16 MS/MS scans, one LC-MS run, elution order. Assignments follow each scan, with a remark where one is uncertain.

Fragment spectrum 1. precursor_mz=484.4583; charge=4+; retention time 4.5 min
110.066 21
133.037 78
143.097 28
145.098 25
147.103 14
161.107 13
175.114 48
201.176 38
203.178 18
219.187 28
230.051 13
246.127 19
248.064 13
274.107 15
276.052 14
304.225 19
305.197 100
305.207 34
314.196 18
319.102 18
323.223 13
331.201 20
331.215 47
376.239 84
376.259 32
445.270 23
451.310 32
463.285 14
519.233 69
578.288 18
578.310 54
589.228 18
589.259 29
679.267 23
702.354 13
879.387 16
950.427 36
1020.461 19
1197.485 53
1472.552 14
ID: [iTRAQ8plex]-ASDC[Carbamidomethyl]C[Carbamidomethyl]SAC[Carbamidomethyl]IC[Carbamidomethyl]DRR, probability 0.99
Calculated mass: 1933.8170 Da
Assigned peaks:
mz,ion
314.20,y2-NH3
331.22,y2
445.27,b2-H2O
463.29,b2
519.23,y8++
578.31,b3
589.26,y4-NH3
679.27,y10++
879.39,y6
950.43,y7
1197.49,y9
1472.55,y11

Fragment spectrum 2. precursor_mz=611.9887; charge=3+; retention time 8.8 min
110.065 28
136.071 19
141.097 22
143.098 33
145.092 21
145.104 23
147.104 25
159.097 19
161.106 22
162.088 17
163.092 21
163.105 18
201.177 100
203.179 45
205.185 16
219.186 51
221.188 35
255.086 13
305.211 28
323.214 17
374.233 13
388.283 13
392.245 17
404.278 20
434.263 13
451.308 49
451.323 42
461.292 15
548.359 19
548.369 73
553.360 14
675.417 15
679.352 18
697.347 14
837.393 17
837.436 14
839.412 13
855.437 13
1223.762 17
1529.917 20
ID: [iTRAQ8plex]-SMSSASISDDPK[iTRAQ8plex] at M+1, probability 0.60
Assigned peaks:
mz,ion
305.21,intact tag
392.25,b1
451.32,y1
548.37,y2
679.35,b4-H2O
697.35,b4
837.39,b6-H2O

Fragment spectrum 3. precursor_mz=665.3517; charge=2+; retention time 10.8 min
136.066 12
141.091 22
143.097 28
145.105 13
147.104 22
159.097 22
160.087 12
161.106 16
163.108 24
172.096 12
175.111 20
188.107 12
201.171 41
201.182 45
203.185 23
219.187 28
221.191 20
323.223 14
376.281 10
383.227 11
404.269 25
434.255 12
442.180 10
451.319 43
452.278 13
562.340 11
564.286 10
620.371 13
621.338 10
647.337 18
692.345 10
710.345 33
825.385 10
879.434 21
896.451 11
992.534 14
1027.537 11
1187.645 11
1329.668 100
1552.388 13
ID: [iTRAQ8plex]-VTN[Deamidated]GSDLYR, probability 0.65
Assigned peaks:
mz,ion
376.28,a1
692.35,y6-H2O
710.35,y6
825.39,y7
879.43,b6
992.53,b7

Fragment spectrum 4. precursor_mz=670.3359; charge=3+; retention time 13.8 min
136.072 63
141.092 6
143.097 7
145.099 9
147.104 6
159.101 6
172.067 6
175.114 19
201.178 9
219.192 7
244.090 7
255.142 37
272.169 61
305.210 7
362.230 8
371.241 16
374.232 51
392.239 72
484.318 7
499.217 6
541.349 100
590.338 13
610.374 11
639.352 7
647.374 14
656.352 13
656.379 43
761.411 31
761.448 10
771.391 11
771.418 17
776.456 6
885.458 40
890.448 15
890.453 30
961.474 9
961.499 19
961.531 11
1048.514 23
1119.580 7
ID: [iTRAQ8plex]-SPTGNEAYNDN[Deamidated]GLVPR, probability 0.99
Calculated mass: 2007.9805 Da
Assigned peaks:
mz,ion
255.14,y2-NH3
272.17,y2
371.24,y3
392.24,b1
484.32,y4
499.22,internal PTGNE
541.35,y5
590.34,b3
639.35,y6-NH3
647.37,b4
656.38,y6
761.41,b5
771.39,y7
885.46,y8
890.45,b6
961.50,b7
1048.51,y9

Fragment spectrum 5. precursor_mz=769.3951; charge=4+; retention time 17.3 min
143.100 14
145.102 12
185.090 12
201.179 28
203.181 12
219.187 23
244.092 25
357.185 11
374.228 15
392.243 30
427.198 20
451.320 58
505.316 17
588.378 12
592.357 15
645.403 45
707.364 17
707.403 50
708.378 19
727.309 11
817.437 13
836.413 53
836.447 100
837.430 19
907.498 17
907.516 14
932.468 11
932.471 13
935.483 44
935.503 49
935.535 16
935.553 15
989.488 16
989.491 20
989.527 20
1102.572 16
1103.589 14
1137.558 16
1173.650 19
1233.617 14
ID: [iTRAQ8plex]-SISDEVPSNQGGADQLAIGNGN[Deamidated]GHK[iTRAQ8plex], probability 0.80
Assigned peaks:
mz,ion
244.09,internal DQ
392.24,b1
427.20,internal PSNQ
451.32,y1
588.38,y2
592.36,b3
645.40,y3
707.40,y11++
817.44,y5
836.45,b5
935.50,b6
1233.62,b9

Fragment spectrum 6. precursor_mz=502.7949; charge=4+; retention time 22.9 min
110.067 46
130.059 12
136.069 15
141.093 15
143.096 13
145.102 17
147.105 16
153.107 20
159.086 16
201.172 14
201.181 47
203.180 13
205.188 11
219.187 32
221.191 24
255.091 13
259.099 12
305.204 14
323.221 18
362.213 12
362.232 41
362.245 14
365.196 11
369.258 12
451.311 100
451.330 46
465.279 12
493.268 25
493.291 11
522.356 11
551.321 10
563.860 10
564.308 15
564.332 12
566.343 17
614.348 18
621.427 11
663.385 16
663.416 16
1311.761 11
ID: [iTRAQ8plex]-GMALGMVHQLPDK[iTRAQ8plex] at M+3, probability 0.98
Calculated mass: 2004.1110 Da
Assigned peaks:
mz,ion
362.23,b1
451.31,y1
465.28,a2
493.27,b2
564.31,b3
566.34,y2
663.39,y3

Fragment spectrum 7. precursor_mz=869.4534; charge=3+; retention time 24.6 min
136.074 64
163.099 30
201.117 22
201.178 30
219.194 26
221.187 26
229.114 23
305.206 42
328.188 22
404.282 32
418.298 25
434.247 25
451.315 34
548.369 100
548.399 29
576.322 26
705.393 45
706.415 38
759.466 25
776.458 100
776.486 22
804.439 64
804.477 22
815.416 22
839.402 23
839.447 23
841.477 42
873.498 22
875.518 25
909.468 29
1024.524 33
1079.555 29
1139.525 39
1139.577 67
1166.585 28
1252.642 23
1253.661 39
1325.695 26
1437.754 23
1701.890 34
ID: [iTRAQ8plex]-VGDEVYGDINEYAVNNPK[iTRAQ8plex] at M+2, probability 0.60; or [iTRAQ8plex]-VGDEVYGDIN[Deamidated]EYAVNNPK[iTRAQ8plex] at M+1, probability 0.40
A deamidated peptide is hard to tell from a heavier isotope of the unmodified one.
Organism: Arachis hypogaea
Assigned peaks under the best match:
mz,ion
136.07,imm. Y
404.28,b1
451.32,y1
548.37,y2
576.32,b3
776.46,y4
804.44,b5
875.52,y5
1024.52,b7
1252.64,b9

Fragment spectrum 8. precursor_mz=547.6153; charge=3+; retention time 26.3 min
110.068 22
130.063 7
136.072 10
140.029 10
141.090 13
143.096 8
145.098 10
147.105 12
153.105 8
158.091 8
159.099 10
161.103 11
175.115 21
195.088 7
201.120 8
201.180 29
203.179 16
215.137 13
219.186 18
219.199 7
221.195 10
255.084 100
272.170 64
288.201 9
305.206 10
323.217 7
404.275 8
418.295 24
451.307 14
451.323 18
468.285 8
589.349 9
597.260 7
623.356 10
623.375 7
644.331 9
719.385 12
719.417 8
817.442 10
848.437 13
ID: [iTRAQ8plex]-LADDEFGLSDPR at M+2, probability 0.99
Calculated mass: 1637.8204 Da; Organism: Arachis hypogaea
Assigned peaks:
mz,ion
158.09,y1-NH3
175.12,y1
272.17,y2
418.30,b1
644.33,y6
719.39,b4
848.44,b5

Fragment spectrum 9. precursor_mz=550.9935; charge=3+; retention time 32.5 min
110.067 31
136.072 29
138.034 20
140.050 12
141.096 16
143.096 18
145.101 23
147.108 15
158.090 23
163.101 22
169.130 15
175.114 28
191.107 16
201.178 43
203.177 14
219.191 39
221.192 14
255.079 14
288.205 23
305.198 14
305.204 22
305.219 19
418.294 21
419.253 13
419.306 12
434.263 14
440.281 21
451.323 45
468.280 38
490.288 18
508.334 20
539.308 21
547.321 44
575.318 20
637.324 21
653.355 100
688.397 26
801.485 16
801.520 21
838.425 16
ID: [iTRAQ8plex]-YANPVLLSAEIR at M+1, probability 0.99
Calculated mass: 1648.9455 Da
Assigned peaks:
mz,ion
158.09,y1-NH3
288.21,y2
440.28,a1
468.28,b1
539.31,b2
547.32,y10-H2O++
575.32,y5
653.36,b3
688.40,y6
801.49,y7

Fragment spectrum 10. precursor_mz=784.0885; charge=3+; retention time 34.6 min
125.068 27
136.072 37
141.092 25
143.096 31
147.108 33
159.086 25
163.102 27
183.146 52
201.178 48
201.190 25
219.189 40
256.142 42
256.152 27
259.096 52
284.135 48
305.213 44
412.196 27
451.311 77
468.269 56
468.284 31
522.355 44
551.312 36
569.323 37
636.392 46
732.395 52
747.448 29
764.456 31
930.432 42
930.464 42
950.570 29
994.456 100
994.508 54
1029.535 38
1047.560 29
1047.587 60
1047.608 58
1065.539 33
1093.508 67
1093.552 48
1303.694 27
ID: [iTRAQ8plex]-YTYM[Oxidation]DVPIPWQNAK[iTRAQ8plex], probability 0.99
Calculated mass: 2349.2289 Da; Organism: Arachis hypogaea
Assigned peaks:
mz,ion
305.21,intact tag
412.20,internal PWQ
451.31,y1
468.27,b1
522.36,y2
551.31,b2-H2O
569.32,b2
636.39,y3
732.40,b3
764.46,y4
994.46,b5
1047.59,y6
1093.51,b6

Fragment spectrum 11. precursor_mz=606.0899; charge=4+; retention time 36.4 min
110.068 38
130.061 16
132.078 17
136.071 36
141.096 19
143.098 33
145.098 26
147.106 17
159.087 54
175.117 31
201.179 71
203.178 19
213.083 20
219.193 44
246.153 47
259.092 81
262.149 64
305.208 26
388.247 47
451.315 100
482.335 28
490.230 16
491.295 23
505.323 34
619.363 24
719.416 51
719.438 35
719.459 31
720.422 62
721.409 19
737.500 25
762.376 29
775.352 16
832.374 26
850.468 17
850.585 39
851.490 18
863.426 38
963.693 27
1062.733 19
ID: [iTRAQ8plex]-K[iTRAQ8plex]ILVYGASFGGDLEDAR at M+2, probability 0.99
Calculated mass: 2418.3368 Da
Assigned peaks:
mz,ion
136.07,imm. Y
175.12,y1
246.15,y2
305.21,intact tag
482.34,b3++
490.23,y4
737.50,b1
775.35,y7
832.37,y8
850.59,b2
851.49,b11++
963.69,b3
1062.73,b4

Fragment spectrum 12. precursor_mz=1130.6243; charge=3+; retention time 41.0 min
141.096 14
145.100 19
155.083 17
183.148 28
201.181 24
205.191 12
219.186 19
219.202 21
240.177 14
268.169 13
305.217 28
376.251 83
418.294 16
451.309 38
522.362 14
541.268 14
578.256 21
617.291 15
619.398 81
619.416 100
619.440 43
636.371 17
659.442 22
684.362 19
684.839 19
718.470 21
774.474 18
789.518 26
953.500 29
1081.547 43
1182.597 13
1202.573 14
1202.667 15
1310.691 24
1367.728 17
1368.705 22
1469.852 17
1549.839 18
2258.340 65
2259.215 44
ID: [iTRAQ8plex]-APYTTDGATQGPILFSSLATSTDAVPAK[iTRAQ8plex] at M+1, probability 0.70; or [iTRAQ8plex]-APYTTDGATQ[Deamidated]GPILFSSLATSTDAVPAK[iTRAQ8plex], probability 0.15
A deamidated peptide is hard to tell from a heavier isotope of the unmodified one.
Assigned peaks under the best match:
mz,ion
268.17,internal GPI
305.22,intact tag
376.25,b1
522.36,y2
619.42,y3
636.37,b3
718.47,y4
789.52,y5
953.50,b6
1081.55,b8
1182.60,b9
1368.71,y25-NH3++

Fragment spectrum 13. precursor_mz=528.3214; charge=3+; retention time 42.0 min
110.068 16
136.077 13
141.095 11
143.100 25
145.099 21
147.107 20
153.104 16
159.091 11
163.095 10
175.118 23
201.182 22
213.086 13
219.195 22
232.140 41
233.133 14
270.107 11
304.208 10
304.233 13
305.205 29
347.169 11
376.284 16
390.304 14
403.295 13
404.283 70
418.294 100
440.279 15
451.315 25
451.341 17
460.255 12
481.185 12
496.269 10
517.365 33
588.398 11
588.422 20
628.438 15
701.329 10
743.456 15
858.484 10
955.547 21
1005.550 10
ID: [iTRAQ8plex]-LPLPDGILIN[Deamidated]GR, probability 0.99
Calculated mass: 1581.9397 Da; Organism: Arachis hypogaea
Assigned peaks:
mz,ion
175.12,y1
232.14,y2
270.11,internal PDG
347.17,y3
390.30,a1
418.29,b1
460.26,y4
628.44,b3
858.48,y8

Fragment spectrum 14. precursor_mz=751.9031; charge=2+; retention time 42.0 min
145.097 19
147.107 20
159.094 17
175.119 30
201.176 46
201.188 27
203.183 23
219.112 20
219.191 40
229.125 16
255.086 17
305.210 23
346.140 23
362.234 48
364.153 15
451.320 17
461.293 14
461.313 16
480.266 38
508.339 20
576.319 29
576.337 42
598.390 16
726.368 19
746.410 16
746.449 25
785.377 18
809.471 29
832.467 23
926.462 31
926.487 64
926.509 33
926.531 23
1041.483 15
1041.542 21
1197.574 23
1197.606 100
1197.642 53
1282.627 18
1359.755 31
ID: [iTRAQ8plex]-GVDGLFESFAR at M+1, probability 0.99
Calculated mass: 1500.7879 Da
Assigned peaks:
mz,ion
175.12,y1
346.14,internal FES-H2O
362.23,b1
364.15,internal FES
480.27,y4
576.34,b3
746.45,b5
926.46,y8
1041.48,y9

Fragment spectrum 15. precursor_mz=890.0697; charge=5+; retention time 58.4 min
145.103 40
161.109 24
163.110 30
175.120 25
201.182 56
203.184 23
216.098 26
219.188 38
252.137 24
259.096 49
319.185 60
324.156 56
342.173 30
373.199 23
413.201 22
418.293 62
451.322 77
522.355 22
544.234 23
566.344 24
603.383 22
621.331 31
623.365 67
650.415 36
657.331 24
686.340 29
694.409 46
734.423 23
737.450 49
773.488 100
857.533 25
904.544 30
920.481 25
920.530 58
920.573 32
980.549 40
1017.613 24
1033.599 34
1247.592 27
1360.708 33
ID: [iTRAQ8plex]-LAGGLGM[Oxidation]ILANTEEN[Deamidated]GEELLADAHLLPATMVGQTAGDK[iTRAQ8plex], probability 0.45; or [iTRAQ8plex]-LAGGLGM[Oxidation]ILANTEENGEELLADAHLLPATMVGQTAGDK[iTRAQ8plex] at M+1, probability 0.15; or [iTRAQ8plex]-LAGGLGM[Oxidation]ILANTEENGEELLADAHLIPATMVGQTAGDK[iTRAQ8plex] at M+1, probability 0.15; or [iTRAQ8plex]-LAGGLGM[Oxidation]ILAN[Deamidated]TEENGEELLADAHLLPATMVGQTAGDK[iTRAQ8plex], probability 0.10
Assigned peaks under the best match:
mz,ion
418.29,b1
451.32,y1
566.34,y2
603.38,b4
623.37,y3
694.41,y4
773.49,b6
920.53,b7
980.55,y7
1033.60,b8

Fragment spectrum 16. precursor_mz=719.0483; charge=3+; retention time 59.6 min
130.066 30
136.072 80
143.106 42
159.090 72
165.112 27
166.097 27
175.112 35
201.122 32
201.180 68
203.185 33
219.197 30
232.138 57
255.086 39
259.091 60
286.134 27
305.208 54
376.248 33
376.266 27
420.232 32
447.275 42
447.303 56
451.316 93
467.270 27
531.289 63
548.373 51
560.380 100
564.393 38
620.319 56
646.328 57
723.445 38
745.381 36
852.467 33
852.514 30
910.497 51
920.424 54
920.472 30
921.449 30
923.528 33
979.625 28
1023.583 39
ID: [iTRAQ8plex]-AALYEAAETWVDALN[Deamidated]GR, probability 0.40
Assigned peaks:
mz,ion
159.09,imm. W
232.14,y2
376.25,b1
531.29,y5
560.38,b3
723.45,b4
745.38,y7
852.47,b5
923.53,b6

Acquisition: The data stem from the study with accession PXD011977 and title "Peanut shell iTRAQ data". The biological source of the sample is Arachis hypogaea. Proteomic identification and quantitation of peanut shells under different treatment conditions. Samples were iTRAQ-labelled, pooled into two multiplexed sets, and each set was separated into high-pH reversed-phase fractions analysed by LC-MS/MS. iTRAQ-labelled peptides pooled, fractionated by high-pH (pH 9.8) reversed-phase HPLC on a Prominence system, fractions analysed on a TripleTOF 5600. Recorded for this sample: run type: fraction series; material: shell; extract: high-pH reversed-phase peptide fraction; itraq channels: mixed treatment conditions. Protease used: trypsin. MS used: TripleTOF 5600.